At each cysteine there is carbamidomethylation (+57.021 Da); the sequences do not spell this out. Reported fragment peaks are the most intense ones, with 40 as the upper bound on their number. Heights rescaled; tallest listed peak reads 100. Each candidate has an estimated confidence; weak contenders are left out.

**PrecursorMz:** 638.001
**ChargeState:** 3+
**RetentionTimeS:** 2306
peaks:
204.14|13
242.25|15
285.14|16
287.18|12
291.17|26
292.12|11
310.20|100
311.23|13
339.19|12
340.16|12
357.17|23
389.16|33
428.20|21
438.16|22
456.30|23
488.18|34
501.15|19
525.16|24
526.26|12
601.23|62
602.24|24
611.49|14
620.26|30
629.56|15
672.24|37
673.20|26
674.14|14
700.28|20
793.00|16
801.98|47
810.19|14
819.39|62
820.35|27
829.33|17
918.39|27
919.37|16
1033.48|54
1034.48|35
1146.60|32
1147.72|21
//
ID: FAK(+70.04)AIVEATTHFTDYK (confidence 45%)
Ion assignments:
310.20	y2
389.16	a3
438.16	y11^3
456.30	y7^2
488.18	b4
501.15	b9^2
601.23	b5
602.24	b5 M+1
620.26	b11^2
673.20	y5
674.14	y5 M+1
700.28	b6
793.00	b14-18^2
801.98	b14^2
810.19	y6
829.33	b7

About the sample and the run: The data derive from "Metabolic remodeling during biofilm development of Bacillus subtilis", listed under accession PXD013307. Species sampled: Bacillus subtilis subsp. subtilis NCIB 3610 = ATCC 6051 = DSM 10. Protease: trypsin. Tandem mass spectra were obtained by HCD. Fragment m/z values are accurate only to about 0.5.